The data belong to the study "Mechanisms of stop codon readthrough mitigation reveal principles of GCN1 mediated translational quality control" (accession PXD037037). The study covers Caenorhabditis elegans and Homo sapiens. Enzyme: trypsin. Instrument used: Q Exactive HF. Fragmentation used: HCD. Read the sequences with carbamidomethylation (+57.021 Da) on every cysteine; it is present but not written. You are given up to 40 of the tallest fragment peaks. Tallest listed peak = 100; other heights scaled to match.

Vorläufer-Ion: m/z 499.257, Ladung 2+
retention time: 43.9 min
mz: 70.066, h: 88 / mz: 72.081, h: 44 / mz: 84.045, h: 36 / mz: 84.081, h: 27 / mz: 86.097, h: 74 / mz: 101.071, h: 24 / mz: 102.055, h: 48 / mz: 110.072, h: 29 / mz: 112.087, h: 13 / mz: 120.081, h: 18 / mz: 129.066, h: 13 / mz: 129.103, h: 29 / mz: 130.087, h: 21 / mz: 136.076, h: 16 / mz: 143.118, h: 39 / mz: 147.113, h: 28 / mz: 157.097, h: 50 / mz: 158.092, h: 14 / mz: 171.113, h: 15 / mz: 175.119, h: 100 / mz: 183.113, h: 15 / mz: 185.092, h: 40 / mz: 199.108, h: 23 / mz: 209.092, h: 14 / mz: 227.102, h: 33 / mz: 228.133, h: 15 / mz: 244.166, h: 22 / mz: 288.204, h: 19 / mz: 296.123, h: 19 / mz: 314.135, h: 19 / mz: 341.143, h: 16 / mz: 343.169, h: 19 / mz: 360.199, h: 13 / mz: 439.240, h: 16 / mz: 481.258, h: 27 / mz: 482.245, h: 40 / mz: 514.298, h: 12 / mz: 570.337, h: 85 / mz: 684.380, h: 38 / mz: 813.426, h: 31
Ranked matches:
1) SPENPLNAR [very strong, 99%]
Modifications: none
Molecular formula: C41H68N14O15
Theoretical neutral mass: 996.4989 Da
From protein: Coiled-coil domain-containing protein (CELE_Y73E7A.1, Q9GUM1)
Position in protein: 209-217
Organism: Caenorhabditis elegans
Assignments:
175.12 → y1
360.20 → y3
570.34 → y5
684.38 → y6
813.43 → y7
185.09 → b2
314.14 → b3
158.09 → y1-NH3
343.17 → y3-NH3
296.12 → b3-H2O
157.10 → a2
199.11 → int. PE-CO
209.09 → int. PE-H2O
227.10 → int. PE
228.13 → int. LN
341.14 → int. PEN
70.07 → imm. P
84.05 → imm. E-H2O
86.10 → imm. L/I
102.06 → imm. E
112.09 → imm. R-NH3